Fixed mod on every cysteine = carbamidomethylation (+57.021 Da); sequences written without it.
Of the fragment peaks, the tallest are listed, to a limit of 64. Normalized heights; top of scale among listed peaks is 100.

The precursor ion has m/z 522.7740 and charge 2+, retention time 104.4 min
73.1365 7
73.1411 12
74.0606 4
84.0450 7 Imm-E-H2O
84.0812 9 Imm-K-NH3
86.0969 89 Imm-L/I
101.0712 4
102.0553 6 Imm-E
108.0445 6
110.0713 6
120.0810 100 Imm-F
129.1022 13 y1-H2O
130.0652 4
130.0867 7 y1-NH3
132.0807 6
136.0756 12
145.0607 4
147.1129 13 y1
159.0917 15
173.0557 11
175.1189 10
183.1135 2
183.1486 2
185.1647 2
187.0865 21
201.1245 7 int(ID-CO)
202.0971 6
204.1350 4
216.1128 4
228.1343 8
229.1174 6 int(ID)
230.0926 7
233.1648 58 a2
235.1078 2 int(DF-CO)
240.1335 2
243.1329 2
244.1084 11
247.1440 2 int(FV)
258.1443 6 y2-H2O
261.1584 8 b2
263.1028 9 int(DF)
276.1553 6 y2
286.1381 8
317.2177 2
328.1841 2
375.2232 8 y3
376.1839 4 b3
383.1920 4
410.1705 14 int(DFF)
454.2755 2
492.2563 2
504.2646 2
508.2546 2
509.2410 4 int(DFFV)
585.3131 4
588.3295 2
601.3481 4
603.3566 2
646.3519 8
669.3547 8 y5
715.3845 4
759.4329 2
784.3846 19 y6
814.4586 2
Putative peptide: FIDFFVEK (confidence 0.99)
Molecular formula: C53H73N9O13
Share of listed intensity explained: 64%
Bond coverage: 5 of 7
Neutral mass: 1043.533 Da

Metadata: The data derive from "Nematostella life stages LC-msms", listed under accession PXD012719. The analysed material came from Nematostella vectensis. Proteins were subjected to digestion with trypsin. Data were collected with HCD fragmentation on Q Exactive.